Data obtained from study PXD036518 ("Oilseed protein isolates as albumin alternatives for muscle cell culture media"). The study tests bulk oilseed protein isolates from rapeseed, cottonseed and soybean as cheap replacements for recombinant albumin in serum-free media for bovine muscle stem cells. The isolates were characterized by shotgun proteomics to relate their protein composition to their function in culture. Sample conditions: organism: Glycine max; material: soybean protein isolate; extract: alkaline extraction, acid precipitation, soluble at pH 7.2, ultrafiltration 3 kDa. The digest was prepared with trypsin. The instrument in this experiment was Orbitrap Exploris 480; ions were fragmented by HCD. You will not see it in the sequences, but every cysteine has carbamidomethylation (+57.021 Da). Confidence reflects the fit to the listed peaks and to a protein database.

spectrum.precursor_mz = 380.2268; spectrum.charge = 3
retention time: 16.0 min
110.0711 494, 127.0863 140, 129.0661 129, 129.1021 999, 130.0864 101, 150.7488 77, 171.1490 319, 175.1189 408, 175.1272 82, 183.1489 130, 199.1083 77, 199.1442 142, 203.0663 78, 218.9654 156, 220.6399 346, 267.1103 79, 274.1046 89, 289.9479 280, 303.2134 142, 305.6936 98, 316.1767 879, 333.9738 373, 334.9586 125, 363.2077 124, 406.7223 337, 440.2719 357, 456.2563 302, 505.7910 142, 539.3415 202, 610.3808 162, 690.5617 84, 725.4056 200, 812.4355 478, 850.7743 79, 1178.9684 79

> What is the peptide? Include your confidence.
KVVSDAVHKR
Probability correct: 99%

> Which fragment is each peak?
ion	m/z
y1 +R	175.1189
y2 +K	303.2134
y3 +H	440.2719
y3++	220.6399
y4 +V	539.3415
y5 +A	610.3808
y5++	305.6936
y6 +D	725.4056
y6++	363.2077
y7 +S	812.4355
y7++	406.7223
y8++ +V	456.2563
y9++ +V	505.7910
int. VV-CO	171.1490
int. VV	199.1442
int. SD	203.0663
int. SDA	274.1046
Imm-H	110.0711

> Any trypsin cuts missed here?
2 left uncut: after K1 and K9.

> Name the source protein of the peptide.
Low-temperature-induced 65 kDa protein (LOC100801440, K7MID0, Glycine max), residues 777 to 786; number of other genes with the same peptide: 8.

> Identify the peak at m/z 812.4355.
That's y7 at m/z 812.4355, in other words the last 7 residues (SDAVHKR), charge 1+.